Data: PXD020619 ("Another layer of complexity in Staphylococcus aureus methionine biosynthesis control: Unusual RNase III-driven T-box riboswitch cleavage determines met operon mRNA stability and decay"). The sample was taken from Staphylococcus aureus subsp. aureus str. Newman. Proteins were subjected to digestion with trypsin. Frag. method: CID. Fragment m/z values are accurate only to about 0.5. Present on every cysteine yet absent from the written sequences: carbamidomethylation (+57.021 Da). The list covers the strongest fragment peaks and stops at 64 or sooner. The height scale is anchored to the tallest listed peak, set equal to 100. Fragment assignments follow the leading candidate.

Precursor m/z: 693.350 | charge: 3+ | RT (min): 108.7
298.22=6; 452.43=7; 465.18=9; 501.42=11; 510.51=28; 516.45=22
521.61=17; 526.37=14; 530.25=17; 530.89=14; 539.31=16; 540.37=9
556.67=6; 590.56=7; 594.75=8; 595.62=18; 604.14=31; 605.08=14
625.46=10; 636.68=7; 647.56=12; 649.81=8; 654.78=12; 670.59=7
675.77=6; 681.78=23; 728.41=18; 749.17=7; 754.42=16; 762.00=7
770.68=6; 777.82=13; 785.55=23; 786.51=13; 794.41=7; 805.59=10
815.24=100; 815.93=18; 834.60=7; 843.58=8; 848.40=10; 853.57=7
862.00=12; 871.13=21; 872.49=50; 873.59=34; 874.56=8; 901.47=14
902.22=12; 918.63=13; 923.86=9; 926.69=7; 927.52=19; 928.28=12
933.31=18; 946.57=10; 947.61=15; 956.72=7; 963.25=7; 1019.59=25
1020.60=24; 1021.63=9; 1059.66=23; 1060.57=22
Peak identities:
  452.43 y4
  539.31 y5 +S
  670.59 y6 +M
  785.55 y7 +D
  872.49 y8 +S
  1019.59 y9 +F
  510.51 y9^2
  595.62 y11^2 +GL
  946.57 b9
  1059.66 b10 +L
  530.25 b10^2
  604.14 b11^2 +F
  647.56 b12^2 +S
  770.68 b14^2 +DM
  786.51 y7 13C
  873.59 y8 13C
Likeliest peptide: TIYHTGDTGLFSDMSLIAK[Label:13C(6)15N(2)]
Reliability: almost certain
Not ruled out: none
Modified residues: a heavy SILAC label on K19 | Elemental formula: C86[13C]6H144N20[15N]2O30S | Calculated mass: 2077.0281 Da | Share of listed intensity explained: 33% | Backbone bonds with an ion: 8 of 18 | Protein match: UPF0173 metal-dependent hydrolase NWMN_1601 (NWMN_1601, A6QHP1) | Protein positions: 138-156 | Organism: Staphylococcus aureus | Measured neutral mass: 2077.028 Da | Residues whose order the peaks leave open: T1-T8, L16-K19